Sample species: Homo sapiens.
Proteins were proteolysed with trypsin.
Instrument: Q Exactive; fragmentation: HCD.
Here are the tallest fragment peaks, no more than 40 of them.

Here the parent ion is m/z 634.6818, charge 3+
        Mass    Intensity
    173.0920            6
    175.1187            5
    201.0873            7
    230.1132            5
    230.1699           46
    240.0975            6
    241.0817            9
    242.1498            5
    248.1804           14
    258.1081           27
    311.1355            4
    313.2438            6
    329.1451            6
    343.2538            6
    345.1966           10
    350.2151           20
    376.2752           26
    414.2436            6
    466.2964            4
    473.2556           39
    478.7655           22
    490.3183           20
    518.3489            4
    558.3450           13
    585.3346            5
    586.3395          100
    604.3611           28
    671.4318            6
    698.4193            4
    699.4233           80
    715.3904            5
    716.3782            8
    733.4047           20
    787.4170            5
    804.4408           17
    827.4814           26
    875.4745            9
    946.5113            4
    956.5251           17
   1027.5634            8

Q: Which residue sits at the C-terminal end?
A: K (lysine).

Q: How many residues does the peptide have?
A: It contains 13 residues.

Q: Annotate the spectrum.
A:
376.28 → y1 +K[+229.1629]
490.32 → y2 +N
604.36 → y3 +N
733.40 → y4 +E
804.44 → y5 +A
875.47 → y6 +A
946.51 → y7 +A
715.39 → y11 2+
345.20 → b1 +[+229.1629]-D
473.26 → b2 +Q
586.34 → b3 +L
699.42 → b4 +I
827.48 → b5 +Q
956.53 → b6 +E
1027.56 → b7 +A
716.38 → y4-NH3
787.42 → y5-NH3
558.35 → a3
671.43 → a4
173.09 → EA-CO internal
201.09 → EA internal
230.11 → QE-CO internal
240.10 → QE-H2O internal
242.15 → QL internal
258.11 → QE internal
311.14 → QEA-H2O internal
329.15 → QEA internal
230.17 → cleaved tag

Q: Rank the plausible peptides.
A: [+229.1629]-DQLIQEAAAENNK[+229.1629] (99%)

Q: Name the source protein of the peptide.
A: Golgin subfamily B member 1 (GOLGB1, Q14789), residues 2495 to 2507.